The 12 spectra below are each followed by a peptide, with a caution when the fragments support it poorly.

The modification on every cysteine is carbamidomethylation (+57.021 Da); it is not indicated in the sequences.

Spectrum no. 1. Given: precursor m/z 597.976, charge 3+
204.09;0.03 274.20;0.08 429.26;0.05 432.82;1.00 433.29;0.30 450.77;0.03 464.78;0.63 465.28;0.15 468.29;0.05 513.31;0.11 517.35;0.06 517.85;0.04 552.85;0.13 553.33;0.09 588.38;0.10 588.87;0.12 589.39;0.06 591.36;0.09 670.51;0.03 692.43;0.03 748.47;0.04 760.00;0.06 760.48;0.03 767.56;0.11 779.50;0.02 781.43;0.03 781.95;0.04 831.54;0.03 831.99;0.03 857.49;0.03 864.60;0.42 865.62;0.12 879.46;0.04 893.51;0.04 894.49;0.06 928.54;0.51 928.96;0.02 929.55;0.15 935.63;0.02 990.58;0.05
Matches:
1) GHHAPEDLAPPPAIDVR (confidence 0.90)
Ions assigned:
274.20,y2
429.26,b8++
432.82,y8++
464.78,b9++
468.29,y9++
513.31,b10++
552.85,b11-H2O++
670.51,y6
760.00,b15++
767.56,y7
857.49,b8
864.60,y8
865.62,y8 13C
928.54,b9
935.63,y9

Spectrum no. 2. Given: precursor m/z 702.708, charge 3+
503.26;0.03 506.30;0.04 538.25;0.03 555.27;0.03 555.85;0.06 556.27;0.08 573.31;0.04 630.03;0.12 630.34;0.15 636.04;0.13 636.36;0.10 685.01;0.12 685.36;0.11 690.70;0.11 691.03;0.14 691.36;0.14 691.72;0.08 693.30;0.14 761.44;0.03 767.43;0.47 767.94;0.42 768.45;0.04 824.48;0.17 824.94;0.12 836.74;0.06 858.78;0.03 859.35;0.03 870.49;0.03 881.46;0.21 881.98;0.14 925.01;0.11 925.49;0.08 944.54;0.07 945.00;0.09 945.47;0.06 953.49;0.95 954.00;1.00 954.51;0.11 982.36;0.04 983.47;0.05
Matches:
1) SLGSNNPINVVRATFNAFGK (confidence 0.90)
Ions assigned:
555.27,b6-H2O
555.85,y10++
573.31,b6
636.36,y18+++
767.43,y14++
824.48,y15++
881.46,y16++
925.01,y17++
954.00,y18++

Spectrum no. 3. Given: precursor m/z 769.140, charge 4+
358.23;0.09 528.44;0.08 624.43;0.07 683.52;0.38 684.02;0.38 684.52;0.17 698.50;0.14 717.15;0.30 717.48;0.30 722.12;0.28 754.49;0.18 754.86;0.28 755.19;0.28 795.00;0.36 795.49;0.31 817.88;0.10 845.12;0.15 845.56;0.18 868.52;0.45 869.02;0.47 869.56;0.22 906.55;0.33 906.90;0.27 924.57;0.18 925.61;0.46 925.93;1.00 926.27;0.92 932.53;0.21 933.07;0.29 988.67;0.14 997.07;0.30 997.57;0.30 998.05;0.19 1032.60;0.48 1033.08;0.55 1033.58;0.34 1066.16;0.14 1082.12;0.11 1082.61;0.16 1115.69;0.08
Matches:
1) GEIPGAVNTGMGDVSPAVAHGIVVMDAVANPK (confidence 0.60)
2) anything else (confidence 0.40)
Ions assigned:
358.23,y3
528.44,y5
624.43,b7
817.88,b18-H2O++ or y25+++
845.12,y17++
845.56,y8
925.61,y29+++

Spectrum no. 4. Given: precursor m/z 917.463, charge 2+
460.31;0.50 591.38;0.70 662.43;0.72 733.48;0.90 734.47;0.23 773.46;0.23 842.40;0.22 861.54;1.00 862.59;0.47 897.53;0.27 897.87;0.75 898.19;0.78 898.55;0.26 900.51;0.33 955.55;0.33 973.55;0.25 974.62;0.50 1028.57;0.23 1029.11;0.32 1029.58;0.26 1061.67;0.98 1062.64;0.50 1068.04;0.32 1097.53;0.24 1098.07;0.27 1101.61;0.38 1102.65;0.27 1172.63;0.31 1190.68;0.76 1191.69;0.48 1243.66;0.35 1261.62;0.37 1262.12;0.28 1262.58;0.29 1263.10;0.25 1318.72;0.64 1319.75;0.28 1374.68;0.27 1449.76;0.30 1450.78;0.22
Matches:
1) LGDVMQESIQAAMSVVR (confidence 0.99)
Ions assigned:
460.31,y4
591.38,y5
662.43,y6
733.48,y7
734.47,y7 13C
773.46,b7
842.40,b8-H2O
861.54,y8
862.59,y8 13C
955.55,b9-H2O
973.55,b9
974.62,y9
1061.67,y10
1062.64,y10 13C
1101.61,b10
1102.65,b10 13C
1172.63,b11
1190.68,y11
1191.69,y11 13C
1243.66,b12
1318.72,y12
1319.75,y12 13C
1374.68,b13
1449.76,y13
1450.78,y13 13C

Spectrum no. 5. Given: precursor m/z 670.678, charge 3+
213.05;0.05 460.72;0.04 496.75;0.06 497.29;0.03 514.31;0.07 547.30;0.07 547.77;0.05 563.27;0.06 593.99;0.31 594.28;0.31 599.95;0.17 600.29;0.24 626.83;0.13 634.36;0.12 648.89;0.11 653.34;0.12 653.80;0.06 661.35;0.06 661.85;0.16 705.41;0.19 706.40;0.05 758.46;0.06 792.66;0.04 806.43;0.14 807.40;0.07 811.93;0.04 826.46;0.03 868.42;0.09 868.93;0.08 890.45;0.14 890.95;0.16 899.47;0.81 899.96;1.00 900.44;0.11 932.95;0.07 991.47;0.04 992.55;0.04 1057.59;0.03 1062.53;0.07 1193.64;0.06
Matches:
1) VIPGFMIQGGGFTADMIQK (confidence 0.90)
Ions assigned:
213.05,b2
496.75,y9-H2O++
514.31,b5
593.99,b12-H2O++
626.83,y12++
634.36,y5
653.34,b13++
705.41,y6
706.40,y6 13C
758.46,b7
806.43,y7
807.40,y7 13C
811.93,b16++
868.93,b17++
890.45,y17-H2O++
899.47,y17++
1057.59,b11

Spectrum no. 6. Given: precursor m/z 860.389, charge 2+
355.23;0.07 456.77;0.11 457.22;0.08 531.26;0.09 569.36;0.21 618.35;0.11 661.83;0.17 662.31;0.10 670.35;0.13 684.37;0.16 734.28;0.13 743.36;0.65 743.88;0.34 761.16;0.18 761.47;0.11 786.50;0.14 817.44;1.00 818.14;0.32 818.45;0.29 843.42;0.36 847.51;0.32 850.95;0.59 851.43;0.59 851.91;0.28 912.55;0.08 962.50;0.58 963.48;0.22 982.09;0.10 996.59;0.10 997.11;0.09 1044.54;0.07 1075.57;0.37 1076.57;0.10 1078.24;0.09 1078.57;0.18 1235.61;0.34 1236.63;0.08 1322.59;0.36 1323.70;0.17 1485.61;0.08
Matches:
1) YAYSCLDYDTLAHK (confidence 0.99)
Ions assigned:
355.23,y3
457.22,a4
569.36,y5
618.35,y10++
661.83,y11++
684.37,y6
743.36,y12++
847.51,y7
850.95,precursor-H2O++
962.50,y8
963.48,y8 13C
1075.57,y9
1076.57,y9 13C
1235.61,y10
1236.63,y10 13C
1322.59,y11
1323.70,y11 13C
1485.61,y12

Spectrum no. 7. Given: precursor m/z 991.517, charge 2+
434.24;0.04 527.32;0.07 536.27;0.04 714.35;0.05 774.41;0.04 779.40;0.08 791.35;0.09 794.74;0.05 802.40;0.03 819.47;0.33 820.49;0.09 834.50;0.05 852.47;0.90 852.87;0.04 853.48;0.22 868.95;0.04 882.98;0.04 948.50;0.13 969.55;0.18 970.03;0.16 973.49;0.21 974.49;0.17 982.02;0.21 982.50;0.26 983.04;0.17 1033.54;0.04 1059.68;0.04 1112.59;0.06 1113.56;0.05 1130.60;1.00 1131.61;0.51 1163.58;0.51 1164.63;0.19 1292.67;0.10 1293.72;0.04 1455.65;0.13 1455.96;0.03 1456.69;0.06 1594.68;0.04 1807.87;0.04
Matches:
1) ALVSRYEPVDSQTFLTR (confidence 0.90)
Ions assigned:
527.32,b5
536.27,y4
791.35,a7
802.40,b7-NH3
819.47,b7
820.49,b7 13C
834.50,y7-H2O
852.47,y7
982.50,precursor-H2O++
1112.59,b10-H2O
1130.60,b10
1131.61,b10 13C
1163.58,y10
1164.63,y10 13C
1292.67,y11
1293.72,y11 13C
1455.65,y12
1594.68,y13-NH3
1807.87,b16

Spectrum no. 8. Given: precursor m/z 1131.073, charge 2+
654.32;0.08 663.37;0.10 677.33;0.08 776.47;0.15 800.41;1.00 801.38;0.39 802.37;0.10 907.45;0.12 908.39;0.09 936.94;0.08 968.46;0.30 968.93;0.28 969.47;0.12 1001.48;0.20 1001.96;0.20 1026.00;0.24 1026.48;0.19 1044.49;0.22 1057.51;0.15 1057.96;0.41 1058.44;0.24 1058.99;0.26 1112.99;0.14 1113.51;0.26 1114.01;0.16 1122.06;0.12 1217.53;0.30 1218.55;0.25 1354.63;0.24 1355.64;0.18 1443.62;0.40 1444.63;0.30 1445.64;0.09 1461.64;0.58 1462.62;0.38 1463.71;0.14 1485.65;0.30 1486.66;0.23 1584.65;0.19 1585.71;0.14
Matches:
1) IPDTHLVMHGSSSVPQEWLK (confidence 0.99)
Ions assigned:
677.33,b6
776.47,b7
800.41,y6
801.38,y6 13C
907.45,b8
968.93,y17++
1001.48,b18++
1026.00,y18++
1026.48,b9-H2O
1044.49,b9
1057.96,b19++
1122.06,precursor-H2O++
1217.53,y11
1218.55,y11 13C
1354.63,y12
1355.64,y12 13C
1443.62,b14-H2O
1444.63,b14-H2O 13C
1461.64,b14
1462.62,b14 13C
1485.65,y13
1486.66,y13 13C
1584.65,y14
1585.71,y14 13C

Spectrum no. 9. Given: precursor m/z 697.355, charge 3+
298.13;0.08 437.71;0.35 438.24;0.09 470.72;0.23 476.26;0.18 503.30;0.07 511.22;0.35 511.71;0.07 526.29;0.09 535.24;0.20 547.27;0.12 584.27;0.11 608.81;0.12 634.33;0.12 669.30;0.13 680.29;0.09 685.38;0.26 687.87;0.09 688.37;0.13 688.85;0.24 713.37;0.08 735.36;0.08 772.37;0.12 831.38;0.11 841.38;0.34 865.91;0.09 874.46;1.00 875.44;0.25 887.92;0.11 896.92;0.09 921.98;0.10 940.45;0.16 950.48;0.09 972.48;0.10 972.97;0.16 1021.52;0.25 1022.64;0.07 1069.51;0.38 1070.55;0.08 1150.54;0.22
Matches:
1) TPESAGGIGAVEFPMVADLTK (confidence 0.90)
Ions assigned:
437.71,y8++
470.72,b11++
476.26,y4
511.22,y9++
526.29,b12-H2O++
535.24,b12++
547.27,y5
608.81,b13++
680.29,y13-H2O++
685.38,a8
713.37,b8
772.37,b16++
841.38,b10
874.46,y8
875.44,y8 13C
921.98,b19++
940.45,b11
972.97,b20++
1021.52,y9
1022.64,y9 13C
1069.51,b12
1070.55,b12 13C
1150.54,y10

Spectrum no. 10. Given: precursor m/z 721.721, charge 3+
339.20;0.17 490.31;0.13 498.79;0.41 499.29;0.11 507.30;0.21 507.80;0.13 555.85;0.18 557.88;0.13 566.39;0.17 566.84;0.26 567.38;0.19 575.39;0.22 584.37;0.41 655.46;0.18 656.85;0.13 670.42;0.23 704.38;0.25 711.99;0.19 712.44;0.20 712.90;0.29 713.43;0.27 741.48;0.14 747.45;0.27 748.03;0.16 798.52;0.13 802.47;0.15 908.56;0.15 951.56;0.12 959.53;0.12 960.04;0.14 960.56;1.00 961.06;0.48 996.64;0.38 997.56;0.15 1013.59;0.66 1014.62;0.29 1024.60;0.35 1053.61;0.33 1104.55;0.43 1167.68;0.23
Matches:
1) LREGDPVVLMGPTGAPTDIPK (confidence 0.90)
Ions assigned:
339.20,y3-H2O
498.79,y10++
555.85,b10++
575.39,b11-H2O++
584.37,b11++
670.42,y6
711.99,b14++
741.48,y7
747.45,b15++
798.52,y8
951.56,b19-H2O++ or a9
960.56,b19++
996.64,y10
997.56,y10 13C
1053.61,y11
1167.68,b11

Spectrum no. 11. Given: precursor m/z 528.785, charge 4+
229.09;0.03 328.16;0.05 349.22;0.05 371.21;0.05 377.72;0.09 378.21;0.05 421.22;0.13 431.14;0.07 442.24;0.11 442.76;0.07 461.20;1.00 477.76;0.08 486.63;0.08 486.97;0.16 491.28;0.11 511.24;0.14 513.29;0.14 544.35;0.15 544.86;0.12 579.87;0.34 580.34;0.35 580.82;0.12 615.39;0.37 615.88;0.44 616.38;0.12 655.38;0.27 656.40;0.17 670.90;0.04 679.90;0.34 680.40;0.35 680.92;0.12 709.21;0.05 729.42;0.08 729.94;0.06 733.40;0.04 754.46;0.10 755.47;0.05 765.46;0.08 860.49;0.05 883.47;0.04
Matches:
1) VNDAIAAVEAAVKGEDVEAIK (confidence 0.90)
Ions assigned:
377.72,b8++
442.24,y4-H2O or b9++
477.76,b10++
486.97,y14+++
513.29,b5 or b11++
544.35,y10++
579.87,y11++
615.39,y12++
655.38,b7 or b14++
670.90,y13-H2O++
679.90,y13++
729.42,y14++
754.46,b8
755.47,b8 13C
860.49,y8
883.47,b9

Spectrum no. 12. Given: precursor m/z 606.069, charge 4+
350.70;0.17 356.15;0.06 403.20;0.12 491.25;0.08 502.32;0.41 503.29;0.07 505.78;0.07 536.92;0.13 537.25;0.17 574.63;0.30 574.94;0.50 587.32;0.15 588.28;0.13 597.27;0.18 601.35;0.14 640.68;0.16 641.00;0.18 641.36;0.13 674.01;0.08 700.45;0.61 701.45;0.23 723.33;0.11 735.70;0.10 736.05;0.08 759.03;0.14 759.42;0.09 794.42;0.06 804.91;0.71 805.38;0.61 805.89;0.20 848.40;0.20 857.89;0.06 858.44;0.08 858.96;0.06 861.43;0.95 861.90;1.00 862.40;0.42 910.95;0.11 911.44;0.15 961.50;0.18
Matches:
1) HKPEFTPHADIGDYIVVVNAAK (confidence 0.90)
Ions assigned:
350.70,y7++
403.20,y4
502.32,y5
503.29,y5 13C
574.94,y11++
601.35,y6
641.00,b17+++
674.01,b18+++
700.45,y7
701.45,y7 13C
723.33,b13++ or b6-NH3
735.70,b20+++
759.42,b21+++
804.91,b14++
861.90,b15++
911.44,b16++

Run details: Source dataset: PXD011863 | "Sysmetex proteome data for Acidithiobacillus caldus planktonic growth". Organism(s): Acidithiobacillus caldus. Digest: trypsin. Instrument used: LTQ Orbitrap Elite. MS2 resolution: low (0.5 m/z tolerance).